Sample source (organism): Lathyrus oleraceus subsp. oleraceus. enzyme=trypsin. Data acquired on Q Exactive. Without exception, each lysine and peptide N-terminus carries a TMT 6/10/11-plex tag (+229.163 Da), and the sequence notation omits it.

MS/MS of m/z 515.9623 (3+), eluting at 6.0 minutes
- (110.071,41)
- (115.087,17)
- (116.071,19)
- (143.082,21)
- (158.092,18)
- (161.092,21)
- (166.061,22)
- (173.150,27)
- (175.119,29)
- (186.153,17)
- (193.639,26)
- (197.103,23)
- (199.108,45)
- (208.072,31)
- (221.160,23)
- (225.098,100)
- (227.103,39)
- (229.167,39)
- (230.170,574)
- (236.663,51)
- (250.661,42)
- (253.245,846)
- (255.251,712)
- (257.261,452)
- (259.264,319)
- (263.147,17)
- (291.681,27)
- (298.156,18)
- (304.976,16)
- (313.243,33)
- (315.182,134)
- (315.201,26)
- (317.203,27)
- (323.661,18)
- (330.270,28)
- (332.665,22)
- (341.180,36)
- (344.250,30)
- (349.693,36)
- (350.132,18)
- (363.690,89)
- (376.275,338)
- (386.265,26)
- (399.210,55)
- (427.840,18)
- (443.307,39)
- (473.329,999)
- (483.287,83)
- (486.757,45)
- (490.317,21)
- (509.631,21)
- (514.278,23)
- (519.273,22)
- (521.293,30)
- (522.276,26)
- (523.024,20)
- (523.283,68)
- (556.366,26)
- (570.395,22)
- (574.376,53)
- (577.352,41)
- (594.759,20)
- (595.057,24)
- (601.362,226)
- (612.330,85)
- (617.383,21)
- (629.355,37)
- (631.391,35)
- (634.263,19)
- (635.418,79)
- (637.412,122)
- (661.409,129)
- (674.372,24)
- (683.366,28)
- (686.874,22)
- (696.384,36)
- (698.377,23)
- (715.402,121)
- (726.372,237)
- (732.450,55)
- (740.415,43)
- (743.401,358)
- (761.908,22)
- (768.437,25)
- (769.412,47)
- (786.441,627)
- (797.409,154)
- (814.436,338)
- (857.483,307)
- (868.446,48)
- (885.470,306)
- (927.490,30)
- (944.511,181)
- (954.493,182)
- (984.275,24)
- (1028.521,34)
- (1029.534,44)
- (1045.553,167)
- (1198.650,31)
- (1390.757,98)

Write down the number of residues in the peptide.
The peptide has 10 residues.

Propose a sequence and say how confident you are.
RNENAASTPK, 0.99

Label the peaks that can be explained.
[(115.087, "int AA-CO"), (143.082, "int AA"), (193.639, "b1^2+"), (199.108, "int TP"), (230.170, "whole tag"), (250.661, "b2^2+"), (315.182, "b3^2+"), (363.690, "b4-NH3^2+"), (376.275, "y1"), (399.210, "b5-NH3^2+"), (473.329, "y2"), (483.287, "b2-NH3"), (486.757, "b7^2+"), (556.366, "y3-H2O"), (574.376, "y3"), (601.362, "a3"), (612.330, "b3-NH3"), (629.355, "b3"), (661.409, "y4"), (715.402, "a4"), (726.372, "b4-NH3"), (732.450, "y5"), (743.401, "b4"), (786.441, "a5"), (797.409, "b5-NH3"), (814.436, "b5"), (857.483, "a6"), (868.446, "b6-NH3"), (885.470, "b6"), (954.493, "b7-H2O"), (1029.534, "y8-NH3")]

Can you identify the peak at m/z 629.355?
It is b3 at m/z 629.355: the first 3 residues (RNE), charge 1+.

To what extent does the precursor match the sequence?
The calculated value is m/z 515.9632, and the resulting error is -1.7 ppm.